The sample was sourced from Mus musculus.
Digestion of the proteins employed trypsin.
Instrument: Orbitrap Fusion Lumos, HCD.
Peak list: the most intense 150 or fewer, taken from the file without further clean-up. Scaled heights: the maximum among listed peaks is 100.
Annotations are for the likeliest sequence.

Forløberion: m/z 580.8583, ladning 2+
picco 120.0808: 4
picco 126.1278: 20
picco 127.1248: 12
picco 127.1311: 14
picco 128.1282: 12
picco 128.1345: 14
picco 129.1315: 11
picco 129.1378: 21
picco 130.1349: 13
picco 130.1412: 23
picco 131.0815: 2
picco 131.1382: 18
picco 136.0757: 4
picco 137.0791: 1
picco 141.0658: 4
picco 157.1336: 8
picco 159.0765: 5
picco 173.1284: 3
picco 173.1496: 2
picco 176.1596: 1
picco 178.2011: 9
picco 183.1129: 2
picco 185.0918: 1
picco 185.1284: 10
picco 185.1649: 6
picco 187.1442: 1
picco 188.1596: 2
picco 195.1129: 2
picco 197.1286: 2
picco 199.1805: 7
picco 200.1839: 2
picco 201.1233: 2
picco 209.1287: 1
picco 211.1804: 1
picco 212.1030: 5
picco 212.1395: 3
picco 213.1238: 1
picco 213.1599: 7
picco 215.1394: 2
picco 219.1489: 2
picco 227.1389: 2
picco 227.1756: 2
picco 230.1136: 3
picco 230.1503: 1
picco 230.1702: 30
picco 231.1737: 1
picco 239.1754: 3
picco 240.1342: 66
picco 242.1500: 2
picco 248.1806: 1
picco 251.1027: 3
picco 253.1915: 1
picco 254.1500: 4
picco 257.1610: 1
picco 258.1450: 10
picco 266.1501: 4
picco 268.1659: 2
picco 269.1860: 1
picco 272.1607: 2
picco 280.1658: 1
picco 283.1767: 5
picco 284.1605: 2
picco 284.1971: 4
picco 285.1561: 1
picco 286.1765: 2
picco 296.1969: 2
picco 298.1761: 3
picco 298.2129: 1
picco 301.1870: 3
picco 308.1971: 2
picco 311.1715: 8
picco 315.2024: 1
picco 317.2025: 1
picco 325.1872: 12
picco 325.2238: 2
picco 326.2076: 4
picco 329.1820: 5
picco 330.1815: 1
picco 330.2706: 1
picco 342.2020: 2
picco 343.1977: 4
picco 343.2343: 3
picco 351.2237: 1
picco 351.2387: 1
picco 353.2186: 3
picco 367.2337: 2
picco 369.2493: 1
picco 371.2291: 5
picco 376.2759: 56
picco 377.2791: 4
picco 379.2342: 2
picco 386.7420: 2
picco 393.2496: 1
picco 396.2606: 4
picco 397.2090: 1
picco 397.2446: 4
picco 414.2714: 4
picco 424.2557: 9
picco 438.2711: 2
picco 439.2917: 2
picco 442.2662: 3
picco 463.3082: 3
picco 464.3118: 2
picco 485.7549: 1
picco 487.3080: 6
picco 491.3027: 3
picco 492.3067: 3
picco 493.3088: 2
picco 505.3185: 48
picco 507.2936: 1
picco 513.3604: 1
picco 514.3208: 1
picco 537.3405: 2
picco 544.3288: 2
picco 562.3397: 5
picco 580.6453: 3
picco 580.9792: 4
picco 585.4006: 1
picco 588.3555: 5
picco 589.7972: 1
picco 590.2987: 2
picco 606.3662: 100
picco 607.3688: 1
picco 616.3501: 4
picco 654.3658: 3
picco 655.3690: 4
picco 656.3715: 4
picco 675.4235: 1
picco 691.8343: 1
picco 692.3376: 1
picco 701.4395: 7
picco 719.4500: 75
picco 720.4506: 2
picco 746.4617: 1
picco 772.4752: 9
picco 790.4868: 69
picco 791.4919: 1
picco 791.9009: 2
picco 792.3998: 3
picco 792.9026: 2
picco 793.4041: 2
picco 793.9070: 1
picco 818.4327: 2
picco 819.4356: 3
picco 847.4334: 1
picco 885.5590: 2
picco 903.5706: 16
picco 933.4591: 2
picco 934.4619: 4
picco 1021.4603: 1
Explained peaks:
- 376.2759: y1
- 505.3185: y2
- 606.3662: y3
- 719.4500: y4
- 790.4868: y5
- 903.5706: y6
- 159.0765: b2
- 258.1450: b3
- 371.2291: b4
- 442.2662: b5
- 487.3080: y2-H2O
- 588.3555: y3-H2O
- 701.4395: y4-H2O
- 351.2237: y4-H2O^2+
- 772.4752: y5-H2O
- 386.7420: y5-H2O^2+
- 885.5590: y6-H2O
- 141.0658: b2-H2O
- 240.1342: b3-H2O
- 353.2186: b4-H2O
- 424.2557: b5-H2O
- 537.3405: b6-H2O
- 230.1503: a3
- 343.2343: a4
- 414.2714: a5
- 157.1336: LA-CO internal
- 173.1284: TV-CO internal
- 183.1129: TV-H2O internal
- 185.1284: LA internal
- 185.1649: VL-CO internal
- 187.1442: LT-CO internal
- 197.1286: LT-H2O internal
- 201.1233: TV internal
- 213.1599: VL internal
- 215.1394: LT internal
- 268.1659: ALT-H2O internal
- 284.1971: VLA internal
- 286.1765: ALT internal
- 298.2129: LAL internal
- 230.1702: intact tag
- 126.1278: tag reporter
- 127.1248: tag reporter
- 127.1311: tag reporter
- 128.1282: tag reporter
- 128.1345: tag reporter
- 129.1315: tag reporter
- 129.1378: tag reporter
- 130.1349: tag reporter
- 130.1412: tag reporter
- 131.1382: tag reporter
- 231.1737: intact tag isotope
- 377.2791: y1 isotope
- 607.3688: y3 isotope
- 720.4506: y4 isotope
- 791.4919: y5 isotope
First choice: GTVLALTEK(tmt) [high]
Mods: a TMT 6/10/11-plex tag on K9
Elemental formula: C49[13C]4H94N11[15N]O16
Calculated monoisotopic mass: 1159.7015 Da
Share of listed intensity explained: 76%
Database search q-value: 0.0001
Protein: Thioredoxin domain-containing protein 5 (Txndc5, Q91W90)
Protein positions: 307-315
Organism: Mus musculus
Observed mass: 1159.702 Da
Order not fixed by the main ion series: G1-T2